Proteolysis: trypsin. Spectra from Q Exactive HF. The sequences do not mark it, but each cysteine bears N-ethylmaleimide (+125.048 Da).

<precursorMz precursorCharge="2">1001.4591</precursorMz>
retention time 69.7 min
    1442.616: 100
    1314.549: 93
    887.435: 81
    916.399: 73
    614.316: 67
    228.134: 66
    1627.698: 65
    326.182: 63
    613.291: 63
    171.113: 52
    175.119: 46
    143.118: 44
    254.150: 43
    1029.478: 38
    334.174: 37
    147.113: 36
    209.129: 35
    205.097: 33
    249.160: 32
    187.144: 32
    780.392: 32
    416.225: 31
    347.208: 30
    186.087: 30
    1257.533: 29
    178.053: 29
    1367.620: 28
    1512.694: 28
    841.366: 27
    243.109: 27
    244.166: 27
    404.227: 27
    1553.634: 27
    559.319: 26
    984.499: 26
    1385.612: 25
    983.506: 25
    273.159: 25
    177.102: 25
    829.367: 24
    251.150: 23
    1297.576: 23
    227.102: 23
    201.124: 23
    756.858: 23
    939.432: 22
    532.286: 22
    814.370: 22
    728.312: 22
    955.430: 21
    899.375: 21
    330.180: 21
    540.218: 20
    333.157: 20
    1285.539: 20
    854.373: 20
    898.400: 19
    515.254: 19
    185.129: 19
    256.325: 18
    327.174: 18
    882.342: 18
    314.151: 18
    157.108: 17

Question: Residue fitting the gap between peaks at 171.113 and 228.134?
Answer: The spacing of 57.021 matches glycine (G), whose residue mass is 57.021.

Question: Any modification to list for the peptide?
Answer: Nope.

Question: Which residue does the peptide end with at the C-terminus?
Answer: Glycine, i.e. G.

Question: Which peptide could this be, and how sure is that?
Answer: GIGFGQGAGCLSTDTGEHLG [99%]

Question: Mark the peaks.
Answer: 143.118 a2 | 171.113 b2 | 177.102 GF-CO internal | 186.087 GQ internal | 201.124 LS internal | 205.097 GF internal | 228.134 b3 | 243.109 GQG internal | 251.150 HL internal | 326.182 y3 | 333.157 FGQ internal | 515.254 y10++ | 613.291 y6 | 728.312 y7 | 814.370 y16++ | 829.367 y8 | 898.400 y9-H2O | 916.399 y9 | 955.430 b19-NH3++ | 1029.478 y10 | 1257.533 y11 | 1314.549 y12 | 1385.612 y13 | 1442.616 y14 | 1553.634 y15-NH3 | 1627.698 y16

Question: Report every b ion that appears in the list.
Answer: b2 and b3.

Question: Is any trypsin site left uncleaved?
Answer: There are none.

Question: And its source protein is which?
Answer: Cysteine and glycine-rich protein 3 (Csrp3, P50463), residues 70 to 89.